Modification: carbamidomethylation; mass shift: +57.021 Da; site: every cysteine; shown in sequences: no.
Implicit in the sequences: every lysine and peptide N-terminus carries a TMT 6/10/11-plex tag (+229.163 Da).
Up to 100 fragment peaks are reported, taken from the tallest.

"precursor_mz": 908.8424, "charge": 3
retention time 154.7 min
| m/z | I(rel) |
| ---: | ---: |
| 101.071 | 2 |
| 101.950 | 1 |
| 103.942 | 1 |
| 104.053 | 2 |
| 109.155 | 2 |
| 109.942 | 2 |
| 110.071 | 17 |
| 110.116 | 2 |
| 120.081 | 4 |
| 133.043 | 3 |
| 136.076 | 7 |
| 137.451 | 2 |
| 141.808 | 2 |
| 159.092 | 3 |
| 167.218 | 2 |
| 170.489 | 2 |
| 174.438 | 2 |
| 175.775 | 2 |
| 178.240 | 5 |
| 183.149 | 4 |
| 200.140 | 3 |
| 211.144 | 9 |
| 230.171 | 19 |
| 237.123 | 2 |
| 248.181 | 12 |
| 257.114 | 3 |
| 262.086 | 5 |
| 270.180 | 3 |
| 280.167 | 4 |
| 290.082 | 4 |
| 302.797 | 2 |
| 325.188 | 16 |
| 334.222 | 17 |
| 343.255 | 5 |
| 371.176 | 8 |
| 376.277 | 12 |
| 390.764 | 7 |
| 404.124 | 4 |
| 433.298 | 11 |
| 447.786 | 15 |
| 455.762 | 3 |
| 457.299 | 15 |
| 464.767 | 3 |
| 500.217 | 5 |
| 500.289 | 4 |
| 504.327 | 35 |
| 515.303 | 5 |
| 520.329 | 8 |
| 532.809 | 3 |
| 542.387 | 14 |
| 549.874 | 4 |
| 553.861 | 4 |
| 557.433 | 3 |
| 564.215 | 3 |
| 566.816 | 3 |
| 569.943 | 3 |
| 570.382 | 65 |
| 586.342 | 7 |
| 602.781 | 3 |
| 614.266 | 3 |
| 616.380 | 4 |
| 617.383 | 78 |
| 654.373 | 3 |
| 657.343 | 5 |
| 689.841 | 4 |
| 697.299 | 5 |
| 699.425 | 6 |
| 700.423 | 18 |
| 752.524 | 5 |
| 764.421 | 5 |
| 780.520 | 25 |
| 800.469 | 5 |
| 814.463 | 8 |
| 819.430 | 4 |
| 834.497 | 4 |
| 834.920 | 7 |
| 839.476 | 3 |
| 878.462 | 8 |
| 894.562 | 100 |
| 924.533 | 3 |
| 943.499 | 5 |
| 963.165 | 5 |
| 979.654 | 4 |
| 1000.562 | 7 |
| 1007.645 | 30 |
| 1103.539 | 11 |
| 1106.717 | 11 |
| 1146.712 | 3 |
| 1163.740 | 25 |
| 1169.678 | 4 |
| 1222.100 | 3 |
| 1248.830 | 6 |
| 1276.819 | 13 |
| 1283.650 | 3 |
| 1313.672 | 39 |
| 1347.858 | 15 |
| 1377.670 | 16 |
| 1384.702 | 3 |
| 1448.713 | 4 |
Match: LNLPINIVGLAPLCENM[Oxidation]PSGK
Confidence: confident, 99%
Lower-ranked matches: -
Modified residues: oxidation on M17 | Chemical formula: C115[13C]8H208N28[15N]2O34S2 | Calculated monoisotopic mass: 2723.5120 Da | Precursor mass error: -2.4 ppm | Matched intensity: 69% | Bonds covered: 16 of 20 | From protein: Cytosol aminopeptidase (LAP3, A0ABI7ZES9) | Position in protein: 340-360 | Protein's organism: Felis catus | Precursor neutral mass: 2723.505 Da | Stretches of unproven order: P4-I5, P12-E15
What each peak is: 894.562 b6 | 617.383 y4 | 570.382 b3 | 1313.672 y10-CH4SO | 1007.645 b7 | 780.520 b5 | 1163.740 b9 | 230.171 intact tag | 700.423 y5-CH4SO | 1377.670 y10 | 325.188 NLP internal | 1347.858 b11 | 457.299 b2 | 542.387 a3 | 1276.819 b10 | 376.277 y1 | 433.298 y2 | 1106.717 b8 | 1103.539 y8-CH4SO | 211.144 LP internal | 371.176 PLC internal | 520.329 y3 | 814.463 y6-CH4SO | 878.462 y6 | 1248.830 a10 | 764.421 y5 | 343.255 b1 | 752.524 a5 | 500.217 PLCE internal | 262.086 NM[Oxidation] internal | 404.124 CEN internal | 183.149 LP-CO internal | 979.654 a7 | 1448.713 y11 | 290.082 CE internal | 614.266 PLCEN internal | 1146.712 b9-NH3 | 133.043 immonium C(cam) | 270.180 IVG internal | 104.053 immonium M

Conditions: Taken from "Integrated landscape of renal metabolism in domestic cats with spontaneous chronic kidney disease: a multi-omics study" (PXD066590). Taxon: Felis catus. Sample details: material: kidney medulla. Digestion of the proteins employed trypsin. Spectra were acquired on Orbitrap Fusion Lumos.